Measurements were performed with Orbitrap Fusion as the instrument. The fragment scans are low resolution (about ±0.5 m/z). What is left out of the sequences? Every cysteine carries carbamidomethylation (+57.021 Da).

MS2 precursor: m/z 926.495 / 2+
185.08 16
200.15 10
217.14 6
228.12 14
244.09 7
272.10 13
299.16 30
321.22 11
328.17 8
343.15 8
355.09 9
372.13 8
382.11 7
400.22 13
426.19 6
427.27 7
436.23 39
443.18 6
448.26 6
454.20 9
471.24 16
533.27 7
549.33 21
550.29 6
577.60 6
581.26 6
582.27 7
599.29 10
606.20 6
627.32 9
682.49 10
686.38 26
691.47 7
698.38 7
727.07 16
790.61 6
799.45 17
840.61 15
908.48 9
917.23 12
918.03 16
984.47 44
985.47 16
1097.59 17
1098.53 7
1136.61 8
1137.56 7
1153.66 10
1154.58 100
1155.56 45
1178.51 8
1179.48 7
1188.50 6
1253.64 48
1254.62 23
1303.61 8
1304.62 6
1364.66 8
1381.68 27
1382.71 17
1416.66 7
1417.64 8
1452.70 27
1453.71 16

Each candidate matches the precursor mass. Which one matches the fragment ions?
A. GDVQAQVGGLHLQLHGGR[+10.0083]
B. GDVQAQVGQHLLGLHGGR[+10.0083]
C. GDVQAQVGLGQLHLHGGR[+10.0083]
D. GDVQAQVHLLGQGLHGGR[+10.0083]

C

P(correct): 99%
Fragment matches: 1154.58 [y11], 1253.64 [y12], 1155.56 [y11 13C], 984.47 [y9], 436.23 [y4], 299.16 [y3], 1381.68 [y13], 1452.70 [y14], 686.38 [y6], 1254.62 [y12 13C], 549.33 [y5], 1097.59 [y10], 1382.71 [y13 13C], 799.45 [y7], 471.24 [b5], 1453.71 [y14 13C], 185.08 [y1], 985.47 [y9 13C], 727.07 [y14^2], 840.61 [y16^2], 272.10 [b3], 400.22 [b4], 599.29 [b6], 454.20 [b5-NH3], 908.48 [b10-NH3], 627.32 [y12^2], 1303.61 [b13], 372.13 [a4], 1364.66 [y13-NH3], 1136.61 [y11-H2O], 1098.53 [y10 13C], 1416.66 [b14], 582.27 [b6-NH3], 382.11 [b4-H2O], 698.38 [b7], 244.09 [a3], 691.47 [y13^2], 581.26 [b6-H2O], 550.29 [y5 13C], 1304.62 [b13 13C], 443.18 [a5]